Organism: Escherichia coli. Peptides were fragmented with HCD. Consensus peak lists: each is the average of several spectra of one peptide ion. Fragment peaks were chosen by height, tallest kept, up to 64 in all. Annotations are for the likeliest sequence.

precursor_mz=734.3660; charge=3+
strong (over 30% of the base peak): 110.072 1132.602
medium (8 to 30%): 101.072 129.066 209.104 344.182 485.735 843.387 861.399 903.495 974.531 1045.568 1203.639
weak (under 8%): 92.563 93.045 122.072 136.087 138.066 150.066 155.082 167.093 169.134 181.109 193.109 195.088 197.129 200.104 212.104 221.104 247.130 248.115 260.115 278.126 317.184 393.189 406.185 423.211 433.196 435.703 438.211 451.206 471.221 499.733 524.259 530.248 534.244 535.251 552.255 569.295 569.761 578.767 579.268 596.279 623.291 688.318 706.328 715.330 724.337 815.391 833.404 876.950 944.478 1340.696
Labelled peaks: {"247.13": "y_2 +VE", "344.18": "y_3 +P", "569.30": "y_5 +PQ", "903.50": "y_8 +PAR(+10)", "974.53": "y_9 +A", "1045.57": "y_10 +A", "1132.60": "y_11 +S", "1203.64": "y_12 +A", "1340.70": "y_13 +H", "944.48": "y_18^2+", "129.07": "b_2 +GA", "200.10": "b_3 +A", "451.21": "b_6 +GGH", "552.26": "b_7 +T", "623.29": "b_8 +A", "724.34": "b_9 +T", "861.40": "b_10 +H", "499.73": "b_11^2+ +H", "535.25": "b_12^2+ +A", "578.77": "b_13^2+ +S", "433.20": "b_6-18", "534.24": "b_7-18", "706.33": "b_9-18", "843.39": "b_10-18", "569.76": "b_13-18^2+", "101.07": "a_2", "423.21": "a_6", "524.26": "a_7", "833.40": "a_10", "167.09": "internal GH-28", "169.13": "internal PV-28", "181.11": "internal HA-28", "195.09": "internal GH", "197.13": "internal PV", "209.10": "internal HA", "110.07": "immonium H"}
Interpretation: GAAGGHTATHHASAAPAR(+10)PQPVE 0.99
Mods: a heavy SILAC label on R18
Monoisotopic mass: 2200.0761 Da
Backbone bonds with an ion: 16 of 22
Source protein: Ribonuclease E (rne, P21513)
Protein positions: 1039-1061
Protein's organism: Escherichia coli